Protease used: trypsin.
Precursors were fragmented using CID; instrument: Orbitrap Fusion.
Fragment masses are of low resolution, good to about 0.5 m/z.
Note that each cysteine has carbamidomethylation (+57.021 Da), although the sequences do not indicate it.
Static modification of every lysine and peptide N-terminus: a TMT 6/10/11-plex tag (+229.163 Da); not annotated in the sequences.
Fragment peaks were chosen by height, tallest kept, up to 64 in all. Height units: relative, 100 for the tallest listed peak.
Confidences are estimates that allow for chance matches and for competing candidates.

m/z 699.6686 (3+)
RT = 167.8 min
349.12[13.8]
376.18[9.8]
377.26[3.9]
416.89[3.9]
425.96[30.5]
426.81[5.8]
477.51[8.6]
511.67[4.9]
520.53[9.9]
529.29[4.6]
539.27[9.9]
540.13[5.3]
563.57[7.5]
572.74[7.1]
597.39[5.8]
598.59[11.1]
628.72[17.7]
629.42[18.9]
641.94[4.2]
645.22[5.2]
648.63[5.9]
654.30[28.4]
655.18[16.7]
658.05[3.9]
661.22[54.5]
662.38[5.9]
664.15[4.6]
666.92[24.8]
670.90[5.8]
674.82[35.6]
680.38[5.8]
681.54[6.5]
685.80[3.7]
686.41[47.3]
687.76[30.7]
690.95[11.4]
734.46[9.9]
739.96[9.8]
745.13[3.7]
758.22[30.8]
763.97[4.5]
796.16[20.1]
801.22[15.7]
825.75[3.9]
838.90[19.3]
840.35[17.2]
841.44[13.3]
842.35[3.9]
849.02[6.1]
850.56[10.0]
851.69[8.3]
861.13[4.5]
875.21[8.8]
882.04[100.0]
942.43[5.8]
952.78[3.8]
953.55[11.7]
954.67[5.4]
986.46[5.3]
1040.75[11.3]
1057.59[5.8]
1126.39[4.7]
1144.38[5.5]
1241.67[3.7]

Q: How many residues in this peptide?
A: 17 amino acid residues.

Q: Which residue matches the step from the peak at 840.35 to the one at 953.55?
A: gap=113.20; residue=leucine or isoleucine (L/I); residue mass=113.08

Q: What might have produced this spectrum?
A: IDDIPGLSDTS(ph)PDLSSR
Confidence: highly likely
Close rivals: none close

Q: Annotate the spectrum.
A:
- 349.12: y3
- 942.43: y8
- 1057.59: y9
- 529.29: y9++
- 1144.38: y10
- 572.74: y10++
- 629.42: y11++
- 686.41: b4
- 840.35: b6
- 953.55: b7
- 477.51: b7++
- 1040.75: b8
- 628.72: b10++
- 875.21: b14++
- 954.67: b7 isotope

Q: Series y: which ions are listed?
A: y3, y8, y9, y10 and y11.

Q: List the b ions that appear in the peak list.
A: b4, b6, b7, b8, b10 and b14.

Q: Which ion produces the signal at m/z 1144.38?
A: m/z 1144.38, ion y10, the last 10 residues (SDTSPDLSSR), charge 1+.